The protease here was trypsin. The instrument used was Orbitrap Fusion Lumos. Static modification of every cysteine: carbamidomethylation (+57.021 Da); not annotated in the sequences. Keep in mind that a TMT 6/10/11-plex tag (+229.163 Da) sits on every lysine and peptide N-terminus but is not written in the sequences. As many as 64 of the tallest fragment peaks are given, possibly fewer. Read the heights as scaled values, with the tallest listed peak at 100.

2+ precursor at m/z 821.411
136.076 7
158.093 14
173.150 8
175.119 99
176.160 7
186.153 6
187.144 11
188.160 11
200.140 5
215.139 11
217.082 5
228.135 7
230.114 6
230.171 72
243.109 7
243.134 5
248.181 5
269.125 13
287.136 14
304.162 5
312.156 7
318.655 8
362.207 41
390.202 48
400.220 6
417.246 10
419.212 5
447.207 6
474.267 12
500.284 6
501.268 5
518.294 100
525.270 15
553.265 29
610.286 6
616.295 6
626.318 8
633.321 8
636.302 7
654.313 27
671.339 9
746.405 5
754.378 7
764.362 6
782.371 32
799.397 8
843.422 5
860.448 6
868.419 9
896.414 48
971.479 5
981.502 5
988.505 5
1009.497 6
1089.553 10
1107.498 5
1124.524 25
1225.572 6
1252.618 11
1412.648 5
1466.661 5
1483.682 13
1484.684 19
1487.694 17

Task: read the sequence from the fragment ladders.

From precursor m/z 821.411 and charge 2+, the neutral mass comes to 1640.807 Da.

The y ladder begins at 19.018 (water plus a proton) and is read from the C-terminus:
y1 175.119: +156.101 = R
y2 304.162: +129.043 = E
y3 417.246: +113.084 = L/I
y4 518.294: +101.048 = T
y5 633.321: +115.027 = D
y6 746.405: +113.084 = L/I
y7 860.448: +114.043 = N
y8 988.505: +128.057 = Q
y9 1089.553: +101.048 = T
y10 1252.618: +163.065 = Y
Intact peptide (MH+) less the final y ion: 389.20 = C(+57.02) with the terminal +229.16

b-ion ladder, read starting at the N-terminus, from a single proton (1.007):
b1 390.202: +389.195 = C(+57.02) with the terminal +229.16
b2 553.265: +163.063 = Y
b3 654.313: +101.048 = T
b4 782.371: +128.058 = Q
b5 896.414: +114.043 = N
b6 1009.497: +113.083 = L/I
b7 1124.524: +115.027 = D
b8 1225.572: +101.048 = T
Interval from the last b ion to the full peptide (MH+ less H2O): 398.23 = an unresolved gap

CYTQNIDTLER matches; calculated mass 1640.803 Da. The masses do not tell L from I, so that choice is not read from the ladders.

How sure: confident, 99%
Assignments:
136.076  Y immonium
158.093  y1-NH3
175.119  y1
187.144  internal TL-CO
200.140  internal NI-CO
215.139  internal TL
217.082  internal DT
228.135  internal NI
230.114  internal TQ
230.171  whole tag
243.109  internal QN
243.134  internal LE
287.136  y2-NH3
304.162  y2
362.207  a1
390.202  b1
400.220  y3-NH3
417.246  y3
500.284  y4-H2O
501.268  y4-NH3
518.294  y4
525.270  a2
553.265  b2
616.295  y5-NH3
626.318  a3
633.321  y5
636.302  b3-H2O
654.313  b3
746.405  y6
754.378  a4
764.362  b4-H2O
782.371  b4
843.422  y7-NH3
860.448  y7
868.419  a5
896.414  b5
971.479  y8-NH3
981.502  a6
988.505  y8
1009.497  b6
1089.553  y9
1107.498  b7-NH3
1124.524  b7
1225.572  b8
1252.618  y10